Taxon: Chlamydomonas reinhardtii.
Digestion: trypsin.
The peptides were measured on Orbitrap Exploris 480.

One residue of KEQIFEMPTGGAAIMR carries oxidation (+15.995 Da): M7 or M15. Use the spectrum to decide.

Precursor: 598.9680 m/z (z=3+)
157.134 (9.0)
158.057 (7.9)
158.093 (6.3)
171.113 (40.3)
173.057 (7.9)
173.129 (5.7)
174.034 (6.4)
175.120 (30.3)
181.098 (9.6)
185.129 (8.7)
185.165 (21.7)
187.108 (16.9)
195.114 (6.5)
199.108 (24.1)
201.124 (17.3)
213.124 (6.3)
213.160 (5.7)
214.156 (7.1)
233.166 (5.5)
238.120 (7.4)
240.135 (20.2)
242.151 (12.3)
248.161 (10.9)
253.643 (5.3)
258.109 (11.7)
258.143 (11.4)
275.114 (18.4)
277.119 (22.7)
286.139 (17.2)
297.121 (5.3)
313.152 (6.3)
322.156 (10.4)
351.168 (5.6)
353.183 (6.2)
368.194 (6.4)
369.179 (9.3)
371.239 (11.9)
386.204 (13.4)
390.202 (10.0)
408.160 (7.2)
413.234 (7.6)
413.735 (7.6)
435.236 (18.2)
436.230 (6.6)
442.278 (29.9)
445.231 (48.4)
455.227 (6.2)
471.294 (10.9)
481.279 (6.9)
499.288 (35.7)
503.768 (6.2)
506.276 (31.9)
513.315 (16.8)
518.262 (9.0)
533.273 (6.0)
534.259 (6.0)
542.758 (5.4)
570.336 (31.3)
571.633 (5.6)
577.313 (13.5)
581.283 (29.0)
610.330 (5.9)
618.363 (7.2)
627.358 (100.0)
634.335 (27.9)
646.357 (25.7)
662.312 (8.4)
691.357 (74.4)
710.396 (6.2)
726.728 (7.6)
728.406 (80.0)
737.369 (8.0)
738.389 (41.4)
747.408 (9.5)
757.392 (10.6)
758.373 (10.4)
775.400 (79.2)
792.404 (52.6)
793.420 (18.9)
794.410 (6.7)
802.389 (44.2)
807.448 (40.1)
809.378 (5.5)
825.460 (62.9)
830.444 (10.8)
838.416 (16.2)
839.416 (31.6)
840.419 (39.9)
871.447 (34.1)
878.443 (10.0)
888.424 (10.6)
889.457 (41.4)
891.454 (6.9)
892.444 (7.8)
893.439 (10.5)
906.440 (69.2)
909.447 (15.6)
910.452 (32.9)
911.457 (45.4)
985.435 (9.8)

Agreement with y7 at 691.357, y8 at 792.404 and b7 at 906.440 is found for M15 but not for M7. The peptide is KEQIFEMPTGGAAIM(ox)R, with the modification on M15.

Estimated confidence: 0.99
Interpreted peaks: 175.120 -> y1 | 322.156 -> y2 | 435.236 -> y3 | 506.276 -> y4 | 253.643 -> y4++ | 577.313 -> y5 | 634.335 -> y6 | 691.357 -> y7 | 792.404 -> y8 | 889.457 -> y9 | 445.231 -> y9++ | 258.143 -> b2 | 386.204 -> b3 | 499.288 -> b4 | 646.357 -> b5 | 775.400 -> b6 | 906.440 -> b7 | 581.283 -> b10++ | 737.369 -> b14++ | 158.093 -> y1-NH3 | 371.239 -> y3-CH4SO | 442.278 -> y4-CH4SO | 513.315 -> y5-CH4SO | 570.336 -> y6-CH4SO | 627.358 -> y7-CH4SO | 728.406 -> y8-CH4SO | 825.460 -> y9-CH4SO | 871.447 -> y9-H2O | 413.234 -> y9-CH4SO++ | 436.230 -> y9-H2O++ | 240.135 -> b2-H2O | 368.194 -> b3-H2O | 369.179 -> b3-NH3 | 481.279 -> b4-H2O | 757.392 -> b6-H2O | 758.373 -> b6-NH3 | 888.424 -> b7-H2O | 471.294 -> a4 | 618.363 -> a5 | 747.408 -> a6 | 878.443 -> a7 | 157.134 -> internal AI-CO | 171.113 -> internal PT-CO | 181.098 -> internal PT-H2O | 185.129 -> internal AI | 199.108 -> internal PT | 214.156 -> internal QI-CO | 242.151 -> internal QI | 258.109 -> internal EQ | 277.119 -> internal FE | 313.152 -> internal PTGG | 390.202 -> internal IFE | 408.160 -> internal FEM | 455.227 -> internal PTGGAA | 518.262 -> internal EQIF | 413.735 -> y9-CH4SO++ isotope